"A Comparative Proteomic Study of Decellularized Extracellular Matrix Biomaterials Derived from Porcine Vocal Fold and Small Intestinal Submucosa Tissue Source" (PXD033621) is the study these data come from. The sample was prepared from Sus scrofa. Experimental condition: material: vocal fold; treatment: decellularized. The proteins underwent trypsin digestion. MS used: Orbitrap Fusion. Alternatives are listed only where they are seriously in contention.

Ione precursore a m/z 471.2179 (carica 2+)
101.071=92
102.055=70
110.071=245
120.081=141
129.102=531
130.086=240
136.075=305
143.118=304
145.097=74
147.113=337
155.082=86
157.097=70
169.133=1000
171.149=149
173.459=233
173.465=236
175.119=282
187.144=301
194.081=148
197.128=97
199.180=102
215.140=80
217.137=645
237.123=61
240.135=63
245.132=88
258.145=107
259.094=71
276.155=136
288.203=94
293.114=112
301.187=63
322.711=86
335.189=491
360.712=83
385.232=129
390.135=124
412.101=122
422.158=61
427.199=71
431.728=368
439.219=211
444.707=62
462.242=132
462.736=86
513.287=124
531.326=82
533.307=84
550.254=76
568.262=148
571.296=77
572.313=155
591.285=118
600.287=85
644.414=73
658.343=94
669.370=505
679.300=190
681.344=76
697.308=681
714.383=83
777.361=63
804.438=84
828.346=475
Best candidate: LMEEYEK, firm
Matched intensity: 37%; Backbone bonds with an ion: 6 of 6; Neutral mass: 940.421 Da; Order not fixed by the main ion series: none
Fragment annotation: 147.113 y1; 276.155 y2; 439.219 y3; 568.262 y4; 697.308 y5; 828.346 y6; 245.132 b2; 129.102 y1-H2O; 130.086 y1-NH3; 258.145 y2-H2O; 550.254 y4-H2O; 679.300 y5-H2O; 217.137 a2; 390.135 int(MEE); 422.158 int(EEY); 102.055 imm(E); 136.075 imm(Y)